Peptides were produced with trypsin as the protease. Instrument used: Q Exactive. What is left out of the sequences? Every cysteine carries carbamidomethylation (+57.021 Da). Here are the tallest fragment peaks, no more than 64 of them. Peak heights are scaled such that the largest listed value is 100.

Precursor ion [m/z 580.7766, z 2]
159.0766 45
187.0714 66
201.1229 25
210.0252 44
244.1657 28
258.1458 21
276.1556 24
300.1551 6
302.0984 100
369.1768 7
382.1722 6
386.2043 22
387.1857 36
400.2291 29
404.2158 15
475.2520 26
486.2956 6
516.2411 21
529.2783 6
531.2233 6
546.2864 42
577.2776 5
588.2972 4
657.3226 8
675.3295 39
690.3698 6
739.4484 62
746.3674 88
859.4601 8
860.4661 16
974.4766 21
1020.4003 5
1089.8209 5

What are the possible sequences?
1) GEDLAEAAQEK 0.99

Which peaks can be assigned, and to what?
276.16: y(2), 404.22: y(3), 475.25: y(4), 546.29: y(5), 675.33: y(6), 746.37: y(7), 859.46: y(8), 974.48: y(9), 187.07: b(2), 302.10: b(3), 258.15: y(2)-H2O, 386.20: y(3)-H2O, 387.19: y(3)-NH3, 657.32: y(6)-H2O, 159.08: a(2), 300.16: DLA internal

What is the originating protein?
Haptoglobin-like (LOC106598822, A0A1S3R0A6), residues 170 to 180.

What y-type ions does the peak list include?
y2, y3, y4, y5, y6, y7, y8 and y9.

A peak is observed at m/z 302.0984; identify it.
What appears at m/z 302.0984 is b(3), namely the first 3 residues (GED), charge 1+.